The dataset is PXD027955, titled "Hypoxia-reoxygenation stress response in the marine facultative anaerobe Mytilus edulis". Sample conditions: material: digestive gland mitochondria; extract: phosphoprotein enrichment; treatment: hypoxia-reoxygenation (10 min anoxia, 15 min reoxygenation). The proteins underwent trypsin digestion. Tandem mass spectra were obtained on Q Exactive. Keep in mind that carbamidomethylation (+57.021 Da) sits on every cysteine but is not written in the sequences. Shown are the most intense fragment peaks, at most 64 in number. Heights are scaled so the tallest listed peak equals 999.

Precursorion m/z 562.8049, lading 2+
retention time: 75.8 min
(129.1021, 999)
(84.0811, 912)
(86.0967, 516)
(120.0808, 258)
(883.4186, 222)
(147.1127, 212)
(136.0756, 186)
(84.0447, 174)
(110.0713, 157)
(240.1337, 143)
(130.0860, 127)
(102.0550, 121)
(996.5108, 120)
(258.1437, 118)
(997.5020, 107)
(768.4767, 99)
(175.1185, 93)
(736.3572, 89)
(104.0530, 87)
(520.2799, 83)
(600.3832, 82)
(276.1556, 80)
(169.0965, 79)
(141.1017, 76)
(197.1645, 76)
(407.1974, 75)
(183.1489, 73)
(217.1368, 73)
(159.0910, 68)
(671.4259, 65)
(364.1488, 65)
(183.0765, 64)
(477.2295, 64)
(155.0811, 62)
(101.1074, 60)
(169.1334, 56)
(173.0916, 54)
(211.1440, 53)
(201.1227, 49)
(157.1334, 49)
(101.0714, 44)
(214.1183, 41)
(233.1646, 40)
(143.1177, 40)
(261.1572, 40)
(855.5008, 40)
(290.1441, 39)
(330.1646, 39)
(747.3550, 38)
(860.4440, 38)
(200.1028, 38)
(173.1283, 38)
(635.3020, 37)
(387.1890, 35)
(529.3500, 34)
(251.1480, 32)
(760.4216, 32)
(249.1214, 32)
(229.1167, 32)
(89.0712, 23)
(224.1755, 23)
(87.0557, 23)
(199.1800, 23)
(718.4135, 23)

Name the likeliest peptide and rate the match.
#1 KLFTDLMEK 99%

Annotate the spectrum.
84.04 [imm E-H2O], 84.08 [imm K-NH3], 86.10 [imm L/I], 101.11 [a1], 102.06 [imm E], 104.05 [imm M], 120.08 [imm F], 129.10 [y1-H2O], 130.09 [y1-NH3], 147.11 [y1], 224.18 [b2-H2O], 258.14 [y2-H2O], 276.16 [y2], 330.16 [internal TDL], 364.15 [internal FTD], 407.20 [y3], 520.28 [y4], 635.30 [y5], 718.41 [b6], 736.36 [y6], 883.42 [y7], 996.51 [y8]

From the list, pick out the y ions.
y1, y2, y3, y4, y5, y6, y7 and y8.

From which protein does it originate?
non-specific serine/threonine protein kinase (MEDL_5846, A0A8S3Q2D1), residues 310 to 318; the same sequence is also encoded elsewhere (other genes: 1).